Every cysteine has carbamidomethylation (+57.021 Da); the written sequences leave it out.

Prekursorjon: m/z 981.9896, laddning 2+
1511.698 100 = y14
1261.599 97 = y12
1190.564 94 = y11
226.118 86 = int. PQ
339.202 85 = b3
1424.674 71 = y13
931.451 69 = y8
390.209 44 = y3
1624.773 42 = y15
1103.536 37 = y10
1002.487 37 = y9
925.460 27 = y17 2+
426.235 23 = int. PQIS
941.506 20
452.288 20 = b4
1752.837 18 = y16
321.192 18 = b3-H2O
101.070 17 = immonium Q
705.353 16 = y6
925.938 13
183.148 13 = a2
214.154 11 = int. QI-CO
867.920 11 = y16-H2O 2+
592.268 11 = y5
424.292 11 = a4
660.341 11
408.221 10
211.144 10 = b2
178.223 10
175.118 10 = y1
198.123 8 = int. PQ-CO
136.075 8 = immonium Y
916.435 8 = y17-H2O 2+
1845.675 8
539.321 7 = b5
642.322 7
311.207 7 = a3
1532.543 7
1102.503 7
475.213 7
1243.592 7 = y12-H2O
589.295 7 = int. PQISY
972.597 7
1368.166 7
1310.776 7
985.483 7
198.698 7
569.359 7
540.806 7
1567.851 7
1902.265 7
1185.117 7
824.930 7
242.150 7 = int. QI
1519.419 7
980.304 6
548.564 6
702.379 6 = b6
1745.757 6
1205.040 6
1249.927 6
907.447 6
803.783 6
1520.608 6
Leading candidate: IPQISYASTAPELSDNTR (almost certain)
Molecular formula: C84H135N23O31
Monoisotopic mass: 1961.9694 Da
Explained intensity: 82%
Observed mass: 1961.965 Da
Stretches of unproven order: P11-E12, S14-D15, N16-T17

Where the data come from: Sample details: run type: standard. The technique used to fragment the peptides was HCD. No biological sample was used; the peptides were synthesised.